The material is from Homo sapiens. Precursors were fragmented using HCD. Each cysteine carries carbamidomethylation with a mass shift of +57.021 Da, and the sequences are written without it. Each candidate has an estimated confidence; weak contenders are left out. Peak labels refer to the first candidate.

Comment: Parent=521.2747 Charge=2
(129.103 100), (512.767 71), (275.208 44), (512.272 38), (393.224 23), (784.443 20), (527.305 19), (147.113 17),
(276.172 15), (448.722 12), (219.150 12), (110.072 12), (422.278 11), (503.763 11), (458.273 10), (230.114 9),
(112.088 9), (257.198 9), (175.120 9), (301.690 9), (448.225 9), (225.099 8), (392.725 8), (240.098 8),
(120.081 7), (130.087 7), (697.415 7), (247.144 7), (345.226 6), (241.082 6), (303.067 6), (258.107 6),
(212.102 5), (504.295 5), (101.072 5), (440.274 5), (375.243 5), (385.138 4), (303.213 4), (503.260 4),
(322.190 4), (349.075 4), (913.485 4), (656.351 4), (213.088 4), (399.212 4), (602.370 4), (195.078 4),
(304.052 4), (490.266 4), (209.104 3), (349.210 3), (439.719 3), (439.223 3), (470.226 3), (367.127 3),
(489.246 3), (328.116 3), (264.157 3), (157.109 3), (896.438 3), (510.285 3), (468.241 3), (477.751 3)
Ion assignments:
mz,ion
101.072,a1
110.072,immonium H
112.088,immonium R-NH3
129.103,y1-H2O
130.087,y1-NH3
147.113,y1
225.099,internal-SH
230.114,a2
240.098,b2-H2O
241.082,b2-NH3
258.107,b2
264.157,y4^2+
303.213,y2
328.116,b3-NH3
349.210,y6^2+
385.138,b4-NH3
392.725,y7^2+
439.223,b8-H2O^2+
440.274,y3
448.225,b8^2+
510.285,y4-NH3
512.272,precursor-H2O^2+
512.767,precursor-NH3^2+
527.305,y4
697.415,y6
784.443,y7
913.485,y8
Leading candidate: QESGISHRK - 0.99
Modifications: none
Molecular formula: C42H72N16O15
Explained intensity: 59%
Bonds covered: 7 of 8
Protein match: Regulator of nonsense transcripts 3B (UPF3B, Q9BZI7)
Location: 470-478
Species: Homo sapiens
Neutral mass: 1040.535 Da
Order taken from the database: G4-I5